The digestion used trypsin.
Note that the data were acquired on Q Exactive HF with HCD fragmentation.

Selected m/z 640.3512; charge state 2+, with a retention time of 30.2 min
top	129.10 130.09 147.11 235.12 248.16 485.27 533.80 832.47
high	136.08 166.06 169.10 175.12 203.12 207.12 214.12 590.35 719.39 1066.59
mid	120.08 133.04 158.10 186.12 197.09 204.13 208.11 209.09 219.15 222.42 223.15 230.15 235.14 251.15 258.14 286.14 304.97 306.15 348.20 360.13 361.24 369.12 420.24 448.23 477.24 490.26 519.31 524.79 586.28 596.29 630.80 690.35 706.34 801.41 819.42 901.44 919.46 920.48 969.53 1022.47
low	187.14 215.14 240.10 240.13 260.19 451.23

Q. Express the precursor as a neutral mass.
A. Neutral mass = 2 × (m/z − 1.00728) = 1278.688 Da.

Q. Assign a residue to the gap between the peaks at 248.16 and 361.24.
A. The difference is 113.08, which corresponds to leucine or isoleucine (L/I), residue mass 113.08.

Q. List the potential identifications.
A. VNPHLEAGTLTK
ID confidence: 0.99
Next best: n/a

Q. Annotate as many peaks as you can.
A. 129.10 is y1-H2O; 130.09 is y1-NH3; 147.11 is y1; 186.12 is a2; 187.14 is int. TL-CO; 197.09 is b2-NH3; 207.12 is int. PH-CO; 214.12 is b2; 215.14 is int. TL; 223.15 is int. HL-CO; 230.15 is y2-H2O; 235.12 is int. PH; 248.16 is y2; 251.15 is int. HL; 348.20 is int. PHL; 361.24 is y3; 448.23 is b4; 451.23 is b9-H2O^2+; 477.24 is int. PHLE; 485.27 is y9^2+; 519.31 is y5; 524.79 is y10-H2O^2+; 533.80 is y10^2+; 590.35 is y6; 690.35 is b6; 719.39 is y7; 832.47 is y8; 901.44 is b9-H2O; 919.46 is b9; 969.53 is y9; 1066.59 is y10

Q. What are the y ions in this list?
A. y1, y2, y3, y5, y6, y7, y8, y9 and y10.

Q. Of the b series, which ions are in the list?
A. b2, b4, b6 and b9.